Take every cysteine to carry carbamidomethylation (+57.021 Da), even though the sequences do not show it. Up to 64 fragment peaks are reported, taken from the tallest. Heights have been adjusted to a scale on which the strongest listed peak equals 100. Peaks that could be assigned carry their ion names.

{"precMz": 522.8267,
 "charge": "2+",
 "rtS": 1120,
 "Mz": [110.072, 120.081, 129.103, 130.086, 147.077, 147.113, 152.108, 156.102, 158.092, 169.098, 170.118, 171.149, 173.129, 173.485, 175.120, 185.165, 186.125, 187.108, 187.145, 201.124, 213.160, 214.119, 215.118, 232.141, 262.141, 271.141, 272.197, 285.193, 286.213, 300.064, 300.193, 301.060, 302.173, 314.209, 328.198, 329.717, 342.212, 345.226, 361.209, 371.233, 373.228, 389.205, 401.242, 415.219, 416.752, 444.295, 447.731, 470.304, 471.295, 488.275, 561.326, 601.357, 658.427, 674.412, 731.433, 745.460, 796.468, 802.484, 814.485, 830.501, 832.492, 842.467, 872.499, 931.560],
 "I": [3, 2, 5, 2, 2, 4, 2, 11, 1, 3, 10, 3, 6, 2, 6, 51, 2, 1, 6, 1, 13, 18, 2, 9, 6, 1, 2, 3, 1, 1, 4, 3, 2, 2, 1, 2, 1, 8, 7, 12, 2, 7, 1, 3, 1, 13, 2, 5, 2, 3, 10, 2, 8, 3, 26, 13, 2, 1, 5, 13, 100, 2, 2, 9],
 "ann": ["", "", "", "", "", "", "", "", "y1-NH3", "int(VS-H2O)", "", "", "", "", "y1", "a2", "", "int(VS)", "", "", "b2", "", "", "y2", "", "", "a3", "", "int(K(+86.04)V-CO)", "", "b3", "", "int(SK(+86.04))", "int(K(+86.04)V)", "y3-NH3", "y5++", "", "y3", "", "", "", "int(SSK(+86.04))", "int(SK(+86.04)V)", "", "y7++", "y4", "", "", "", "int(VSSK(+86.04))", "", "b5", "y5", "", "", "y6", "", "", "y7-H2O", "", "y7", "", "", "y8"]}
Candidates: {"LVSSK(+86.04)VIGR": 0.90}
Theoretical neutral mass: 1043.6339 Da
Precursor mass error: +4.7 ppm
Matched intensity: 59%
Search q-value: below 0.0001
Source protein: Neurofibromin (Nf1, Q04690)
Protein positions: 2047-2055
Species: Mus musculus

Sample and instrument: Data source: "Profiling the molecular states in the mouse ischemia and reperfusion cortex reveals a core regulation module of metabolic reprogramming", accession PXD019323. The sample is from Mus musculus. The digesting enzyme was trypsin. How were the spectra acquired? On Q Exactive Plus, using HCD.